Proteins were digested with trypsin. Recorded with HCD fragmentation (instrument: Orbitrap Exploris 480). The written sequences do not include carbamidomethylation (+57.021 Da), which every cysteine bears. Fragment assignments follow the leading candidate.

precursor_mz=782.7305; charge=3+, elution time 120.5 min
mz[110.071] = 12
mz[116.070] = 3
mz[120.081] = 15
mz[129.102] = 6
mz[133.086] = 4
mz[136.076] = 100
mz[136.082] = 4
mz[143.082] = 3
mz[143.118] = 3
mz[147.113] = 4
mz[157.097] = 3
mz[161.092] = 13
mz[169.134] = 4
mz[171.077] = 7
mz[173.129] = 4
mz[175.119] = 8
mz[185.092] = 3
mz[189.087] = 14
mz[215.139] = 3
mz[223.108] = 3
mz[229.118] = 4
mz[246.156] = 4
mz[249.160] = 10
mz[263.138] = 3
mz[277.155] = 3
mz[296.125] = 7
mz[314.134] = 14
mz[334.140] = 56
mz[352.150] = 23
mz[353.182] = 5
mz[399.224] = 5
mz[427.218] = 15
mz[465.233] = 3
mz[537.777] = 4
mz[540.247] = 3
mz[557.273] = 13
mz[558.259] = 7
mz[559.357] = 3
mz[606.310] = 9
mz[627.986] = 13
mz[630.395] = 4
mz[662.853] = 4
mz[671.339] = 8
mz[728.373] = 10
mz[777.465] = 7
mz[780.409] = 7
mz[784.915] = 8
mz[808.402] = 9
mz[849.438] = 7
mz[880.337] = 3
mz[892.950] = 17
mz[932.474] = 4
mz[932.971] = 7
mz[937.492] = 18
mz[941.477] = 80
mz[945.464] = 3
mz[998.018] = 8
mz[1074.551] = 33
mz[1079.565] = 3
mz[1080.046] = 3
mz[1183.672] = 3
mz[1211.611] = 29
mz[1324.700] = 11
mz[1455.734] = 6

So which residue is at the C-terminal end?
R (arginine).

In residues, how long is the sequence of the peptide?
A total of 20 residues.

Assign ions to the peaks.
- 175.12: y1
- 246.16: y2
- 559.36: y5
- 630.40: y6
- 777.47: y7
- 937.49: y8
- 1074.55: y9
- 537.78: y9(2+)
- 1211.61: y10
- 606.31: y10(2+)
- 1324.70: y11
- 662.85: y11(2+)
- 1455.73: y12
- 728.37: y12(2+)
- 784.92: y13(2+)
- 849.44: y14(2+)
- 892.95: y15(2+)
- 941.48: y16(2+)
- 998.02: y17(2+)
- 189.09: b2
- 352.15: b3
- 465.23: b4
- 932.47: y16-H2O(2+)
- 932.97: y16-NH3(2+)
- 171.08: b2-H2O
- 334.14: b3-H2O
- 161.09: a2
- 157.10: internal PS-CO
- 185.09: internal PS
- 249.16: internal YL-CO
- 277.16: internal YL
- 296.13: internal PSE-H2O
- 314.13: internal PSE
- 427.22: internal LPSE
- 558.26: internal PSEIM
- 671.34: internal PSEIML
- 110.07: Imm-H
- 120.08: Imm-F
- 136.08: Imm-Y

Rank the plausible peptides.
TSYLPSEIMLHHCFASLLAR
Conf.: secure, 99%

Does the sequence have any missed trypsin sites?
The peptide contains none.

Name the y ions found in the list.
y1, y2, y5, y6, y7, y8, y9, y10, y11, y12, y13, y14, y15, y16 and y17.

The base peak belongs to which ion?
m/z 136.076 is Imm-Y: the immonium ion of tyrosine.

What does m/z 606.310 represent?
Assignment for m/z 606.310: y10(2+), i.e. the last 10 residues (HHCFASLLAR), charge 2+.